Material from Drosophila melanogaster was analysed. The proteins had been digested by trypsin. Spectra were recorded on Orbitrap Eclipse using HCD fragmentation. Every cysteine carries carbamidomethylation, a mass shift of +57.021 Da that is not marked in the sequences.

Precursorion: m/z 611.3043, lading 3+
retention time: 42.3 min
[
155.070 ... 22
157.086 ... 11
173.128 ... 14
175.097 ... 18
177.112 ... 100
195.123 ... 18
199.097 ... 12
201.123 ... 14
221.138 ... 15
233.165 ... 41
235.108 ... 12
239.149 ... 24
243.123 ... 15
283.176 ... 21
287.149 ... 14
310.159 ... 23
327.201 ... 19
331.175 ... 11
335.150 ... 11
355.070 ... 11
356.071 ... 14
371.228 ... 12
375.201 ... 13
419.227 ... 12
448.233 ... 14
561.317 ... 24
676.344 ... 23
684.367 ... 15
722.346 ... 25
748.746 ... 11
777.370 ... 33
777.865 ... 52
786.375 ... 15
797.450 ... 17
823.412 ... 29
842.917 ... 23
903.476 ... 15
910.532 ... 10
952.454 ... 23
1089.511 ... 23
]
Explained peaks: {"233.165": "a2", "335.150": "y2", "448.233": "y3", "561.317": "y4", "676.344": "y5", "722.346": "y9^2", "777.370": "y10-H2O^2", "777.865": "y10-NH3^2", "786.375": "y10^2", "823.412": "y6", "842.917": "y11^2", "952.454": "y7", "1089.511": "y8"}
Likeliest peptide: FLQK[Biotin]HEFDLICR - high
Modifications: biotinylation on K4
Share of listed intensity explained: 40%
Backbone bonds with an ion: 10 of 11
Order taken from the database: C11-R12